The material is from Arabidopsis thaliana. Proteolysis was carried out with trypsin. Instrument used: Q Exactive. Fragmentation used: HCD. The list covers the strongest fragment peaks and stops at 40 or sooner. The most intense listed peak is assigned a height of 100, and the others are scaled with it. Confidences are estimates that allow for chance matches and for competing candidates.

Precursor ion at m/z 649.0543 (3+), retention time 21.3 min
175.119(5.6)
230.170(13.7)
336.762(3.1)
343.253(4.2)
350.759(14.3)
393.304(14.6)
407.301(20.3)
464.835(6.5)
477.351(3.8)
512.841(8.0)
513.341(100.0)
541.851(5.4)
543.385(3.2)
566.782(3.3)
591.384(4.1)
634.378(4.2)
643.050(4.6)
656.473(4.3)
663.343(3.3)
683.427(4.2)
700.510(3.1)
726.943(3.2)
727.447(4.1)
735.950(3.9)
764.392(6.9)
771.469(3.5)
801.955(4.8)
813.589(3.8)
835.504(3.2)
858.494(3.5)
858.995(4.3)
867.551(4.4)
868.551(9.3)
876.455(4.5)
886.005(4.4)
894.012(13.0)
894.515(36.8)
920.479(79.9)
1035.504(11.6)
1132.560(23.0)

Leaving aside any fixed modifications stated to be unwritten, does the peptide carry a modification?
Yes, this peptide has a TMT 6/10/11-plex tag on the N-terminus, a TMT 6/10/11-plex tag on K2 and deamidation on N5.

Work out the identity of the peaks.
175.119: y1, 230.170: cleaved tag, 343.253: b1, 350.759: b2^2+, 407.301: b3^2+, 513.341: b5^2+, 541.851: b6^2+, 566.782: y11^2+, 591.384: b7^2+, 643.050: prec-H2O^3+, 663.343: y6, 683.427: b9-H2O^2+, 700.510: b2, 726.943: b10-H2O^2+, 727.447: b10-H2O^2+ iso1, 735.950: b10^2+, 764.392: y7, 771.469: b11^2+, 801.955: y13^2+, 813.589: b3, 835.504: b12^2+, 920.479: y9, 1035.504: y10, 1132.560: y11

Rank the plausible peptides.
[+229.1629]-LK[+229.1629]LPN[+0.9840]GVTTSAQTR (0.99)

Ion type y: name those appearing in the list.
y1, y6, y7, y9, y10, y11 and y13.

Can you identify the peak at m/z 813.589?
It is b3 at m/z 813.589: the first 3 residues (LKL), charge 1+.